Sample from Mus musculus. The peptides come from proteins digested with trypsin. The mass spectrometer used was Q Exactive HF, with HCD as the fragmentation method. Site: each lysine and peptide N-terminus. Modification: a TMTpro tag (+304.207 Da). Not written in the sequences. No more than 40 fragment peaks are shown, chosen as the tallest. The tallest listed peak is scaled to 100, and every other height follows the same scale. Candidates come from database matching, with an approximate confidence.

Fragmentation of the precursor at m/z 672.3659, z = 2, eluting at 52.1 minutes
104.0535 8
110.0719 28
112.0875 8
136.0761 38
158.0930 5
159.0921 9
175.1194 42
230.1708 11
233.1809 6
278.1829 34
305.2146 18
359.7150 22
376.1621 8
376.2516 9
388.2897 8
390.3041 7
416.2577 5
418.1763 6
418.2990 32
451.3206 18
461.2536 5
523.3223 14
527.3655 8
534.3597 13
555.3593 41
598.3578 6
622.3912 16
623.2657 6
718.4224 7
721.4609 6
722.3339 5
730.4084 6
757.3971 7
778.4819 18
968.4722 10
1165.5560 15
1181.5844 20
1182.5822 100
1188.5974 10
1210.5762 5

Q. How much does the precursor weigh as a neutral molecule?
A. Using (m/z − 1.00728) × 2, the mass is 1342.717 Da.

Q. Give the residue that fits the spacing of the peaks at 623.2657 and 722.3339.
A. The difference is 99.0682, which corresponds to valine (V), residue mass 99.0684.

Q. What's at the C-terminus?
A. Arginine, symbol R.

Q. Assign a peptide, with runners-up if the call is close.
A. AFVVGMMER
Certainty: 99%

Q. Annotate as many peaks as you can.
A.
104.0535  Imm-M
112.0875  Imm-R-NH3
158.0930  y1-NH3
175.1194  y1
305.2146  intact tag
376.2516  b1
418.1763  y3-NH3
523.3223  b2
622.3912  b3
623.2657  y5
721.4609  b4
722.3339  y6
778.4819  b5
968.4722  y8

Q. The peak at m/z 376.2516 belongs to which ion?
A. m/z 376.2516 is due to b1, that is, the first residue (A), charge 1+.

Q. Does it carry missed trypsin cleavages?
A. No site was missed.

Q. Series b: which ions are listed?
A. b1, b2, b3, b4 and b5.

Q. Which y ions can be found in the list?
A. y1, y5, y6 and y8.